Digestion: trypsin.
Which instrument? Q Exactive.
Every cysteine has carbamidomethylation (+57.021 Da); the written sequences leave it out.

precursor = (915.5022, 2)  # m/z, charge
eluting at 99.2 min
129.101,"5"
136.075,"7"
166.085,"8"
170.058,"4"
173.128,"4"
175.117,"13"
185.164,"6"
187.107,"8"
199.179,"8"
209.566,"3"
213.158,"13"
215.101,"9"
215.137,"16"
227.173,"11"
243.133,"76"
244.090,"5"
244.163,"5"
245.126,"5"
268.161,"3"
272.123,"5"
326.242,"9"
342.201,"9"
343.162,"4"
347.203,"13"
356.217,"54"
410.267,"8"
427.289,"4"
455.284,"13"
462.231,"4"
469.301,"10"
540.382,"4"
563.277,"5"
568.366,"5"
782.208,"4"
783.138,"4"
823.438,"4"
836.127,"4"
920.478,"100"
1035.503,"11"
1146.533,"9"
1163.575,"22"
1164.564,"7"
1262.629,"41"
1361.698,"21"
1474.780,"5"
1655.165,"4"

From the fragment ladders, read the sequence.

From precursor m/z 915.5022 and charge 2+, the neutral mass comes to 1828.990 Da.

y ions: C-terminus first, starting mass water plus a proton (19.018):
y1 175.117: +156.099 = R
y3 347.203: +172.086 = a gap (could be A + T, in either order)
y4 462.231: +115.028 = D
y5 563.277: +101.046 = T
y7 823.438: +260.161 = a gap (could be F + L/I, in either order)
y8 920.478: +97.040 = P
y9 1035.503: +115.025 = D
y10 1163.575: +128.072 = Q
y11 1262.629: +99.054 = V
y12 1361.698: +99.069 = V
y13 1474.780: +113.082 = L/I
Last y ion to MH+: 355.22 = residues left unassigned

Here is the b series, read from the N-terminus and starting from a proton (1.007):
b2 243.133: +242.126 = a gap (could be E + L/I, or K + N, in either order)
b3 356.217: +113.084 = L/I
b4 469.301: +113.084 = L/I
b5 568.366: +99.065 = V

Partial sequence: (242.126 Da)LLVVQDP(260.161 Da)TD(172.086 Da)R. Each L may be isoleucine.

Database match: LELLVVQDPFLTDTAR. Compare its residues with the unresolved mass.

LE accounts for the 242.126 gap (calc. 242.127).
FL accounts for the 260.161 gap (calc. 260.152).
TA accounts for the 172.086 gap (calc. 172.085).
Its calculated mass is 1828.993 Da, and the precursor gives 1828.990.

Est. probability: 99%
Labelled peaks: y(1) 175.117, y(3) 347.203, y(4) 462.231, y(5) 563.277, y(7) 823.438, y(8) 920.478, y(9) 1035.503, y(10) 1163.575, y(11) 1262.629, y(12) 1361.698, y(13) 1474.780, b(2) 243.133, b(3) 356.217, b(4) 469.301, b(5) 568.366, y(10)-NH3 1146.533, a(2) 215.137, int(LV-CO) 185.164, int(LL-CO) 199.179, int(LV) 213.158, int(LL) 227.173, int(QD) 244.090, int(PF) 245.126, int(LLV) 326.242, int(VQD) 343.162, int(ELLV) 455.284